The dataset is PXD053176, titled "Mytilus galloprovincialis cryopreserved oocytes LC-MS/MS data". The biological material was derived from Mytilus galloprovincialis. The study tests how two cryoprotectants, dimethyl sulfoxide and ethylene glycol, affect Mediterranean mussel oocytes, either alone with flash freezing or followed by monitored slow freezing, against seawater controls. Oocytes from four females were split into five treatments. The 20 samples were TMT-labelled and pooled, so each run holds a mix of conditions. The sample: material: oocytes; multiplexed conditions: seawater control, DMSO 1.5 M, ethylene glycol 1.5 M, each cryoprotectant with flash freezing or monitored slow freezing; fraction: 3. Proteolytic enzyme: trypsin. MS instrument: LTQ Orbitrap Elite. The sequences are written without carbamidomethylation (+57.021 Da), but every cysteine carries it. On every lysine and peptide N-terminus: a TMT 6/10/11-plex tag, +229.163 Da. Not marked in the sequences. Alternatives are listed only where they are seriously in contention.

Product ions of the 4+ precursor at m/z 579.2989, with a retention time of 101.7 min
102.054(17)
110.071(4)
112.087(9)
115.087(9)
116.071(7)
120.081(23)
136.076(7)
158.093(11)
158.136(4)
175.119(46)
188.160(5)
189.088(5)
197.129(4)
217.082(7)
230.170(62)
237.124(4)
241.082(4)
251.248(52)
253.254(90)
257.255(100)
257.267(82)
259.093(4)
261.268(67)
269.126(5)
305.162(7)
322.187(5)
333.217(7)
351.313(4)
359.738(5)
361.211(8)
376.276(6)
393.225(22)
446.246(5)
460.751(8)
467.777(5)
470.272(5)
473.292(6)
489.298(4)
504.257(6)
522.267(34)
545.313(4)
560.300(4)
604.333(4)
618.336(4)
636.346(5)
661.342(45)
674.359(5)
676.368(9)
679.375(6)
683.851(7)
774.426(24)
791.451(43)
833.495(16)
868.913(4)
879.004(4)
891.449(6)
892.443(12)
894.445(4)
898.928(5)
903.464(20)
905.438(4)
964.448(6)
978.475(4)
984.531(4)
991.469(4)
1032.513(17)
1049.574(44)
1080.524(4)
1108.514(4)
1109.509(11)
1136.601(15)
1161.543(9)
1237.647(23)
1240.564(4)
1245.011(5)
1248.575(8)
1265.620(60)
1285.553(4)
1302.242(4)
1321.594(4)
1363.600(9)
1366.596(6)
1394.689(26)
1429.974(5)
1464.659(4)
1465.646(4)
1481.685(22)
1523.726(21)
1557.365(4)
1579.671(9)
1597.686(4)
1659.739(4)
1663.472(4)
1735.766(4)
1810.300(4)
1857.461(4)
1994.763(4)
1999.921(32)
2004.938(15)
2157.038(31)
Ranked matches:
1. MKDTDSEEELREAFR [tentative]
2. MKDTDSEEEIREAFR [tentative]
Neutral mass: 2313.166 Da
Fragment annotation (best match):
| m/z | ion |
|---|---|
| 102.054 | imm E |
| 112.087 | imm R-NH3 |
| 120.081 | imm F |
| 158.093 | y1-NH3 |
| 175.119 | y1 |
| 189.088 | internal-DT-CO |
| 217.082 | internal-DT |
| 230.170 | intact tag |
| 241.082 | internal-EE-H2O |
| 259.093 | internal-EE |
| 305.162 | y2-NH3 |
| 322.187 | y2 |
| 333.217 | a1 |
| 359.738 | b2 2+ |
| 361.211 | b1 |
| 393.225 | y3 |
| 460.751 | y7 2+ |
| 467.777 | b4 2+ |
| 470.272 | internal-LREA |
| 473.292 | internal-KD |
| 504.257 | y4-H2O |
| 522.267 | y4 |
| 661.342 | y5-NH3 |
| 774.426 | y6-NH3 |
| 791.451 | y6 |
| 833.495 | b3 |
| 903.464 | y7-NH3 |
| 1032.513 | y8-NH3 |
| 1049.574 | b5 |
| 1136.601 | b6 |
| 1161.543 | y9-NH3 |
| 1248.575 | y10-NH3 |
| 1363.600 | y11-NH3 |
| 1394.689 | b8 |
| 1464.659 | y12-NH3 |
| 1481.685 | y12 |
| 1523.726 | b9 |